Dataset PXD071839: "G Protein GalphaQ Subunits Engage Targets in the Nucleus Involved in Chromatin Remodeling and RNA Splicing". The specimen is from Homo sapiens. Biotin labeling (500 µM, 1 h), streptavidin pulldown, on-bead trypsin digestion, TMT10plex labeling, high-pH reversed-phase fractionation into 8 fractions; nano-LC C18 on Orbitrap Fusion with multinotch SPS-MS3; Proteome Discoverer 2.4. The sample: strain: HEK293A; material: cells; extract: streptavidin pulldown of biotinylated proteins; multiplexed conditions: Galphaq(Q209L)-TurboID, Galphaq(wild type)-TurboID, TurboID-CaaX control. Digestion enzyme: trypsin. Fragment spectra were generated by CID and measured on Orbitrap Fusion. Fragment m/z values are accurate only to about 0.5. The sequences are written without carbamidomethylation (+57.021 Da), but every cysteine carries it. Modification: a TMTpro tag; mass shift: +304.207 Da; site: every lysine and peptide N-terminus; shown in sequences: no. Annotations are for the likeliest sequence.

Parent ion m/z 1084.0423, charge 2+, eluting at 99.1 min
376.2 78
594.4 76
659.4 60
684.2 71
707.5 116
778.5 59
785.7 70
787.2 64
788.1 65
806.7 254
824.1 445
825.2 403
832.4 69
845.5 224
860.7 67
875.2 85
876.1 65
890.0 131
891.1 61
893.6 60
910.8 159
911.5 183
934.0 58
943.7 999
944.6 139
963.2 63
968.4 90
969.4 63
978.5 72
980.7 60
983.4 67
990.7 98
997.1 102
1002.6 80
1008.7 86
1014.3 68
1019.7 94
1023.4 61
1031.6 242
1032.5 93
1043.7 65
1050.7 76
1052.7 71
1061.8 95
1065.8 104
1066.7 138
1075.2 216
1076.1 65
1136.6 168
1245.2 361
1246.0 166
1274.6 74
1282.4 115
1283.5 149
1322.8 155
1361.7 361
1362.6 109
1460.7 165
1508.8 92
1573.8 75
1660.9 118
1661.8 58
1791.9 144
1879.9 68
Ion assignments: 659.4: y5 | 845.5: y7 +GE | 1031.6: y9 +GE | 1274.6: y11 +NE | 1361.7: y12 +S | 1460.7: y13 +V | 1573.8: y14 +L | 1660.9: y15 +S | 1791.9: y16 +M | 376.2: b1 +A | 594.4: b3 +MS | 707.5: b4 +L | 806.7: b5 +V | 893.6: b6 +S | 1136.6: b8 +NE | 1322.8: b10 +GE | 1508.8: b12 +GE | 1879.9: b15 +QNE | 990.7: b7-NH3 | 1075.2: p-H2O²⁺ | 1032.5: y9 iso1 | 1362.6: y12 iso1 | 1661.8: y15 iso1
Possible peptides:
- AMSLVSNEGEGEQNEIR (almost certain)
Modifications: only the fixed ones; Chemical formula: C82[13C]7H148N24[15N]2O34S; Calculated monoisotopic mass: 2166.0548 Da; Intensity explained: 36%; Cleavages seen: 10 of 16; Protein match: Inositol 1,4,5-trisphosphate-gated calcium channel ITPR3 (ITPR3, Q14573); Species: Homo sapiens; Observed mass: 2166.070 Da; Stretches of unproven order: N7-E8, G9-E10, G11-E12, Q13-E15, I16-R17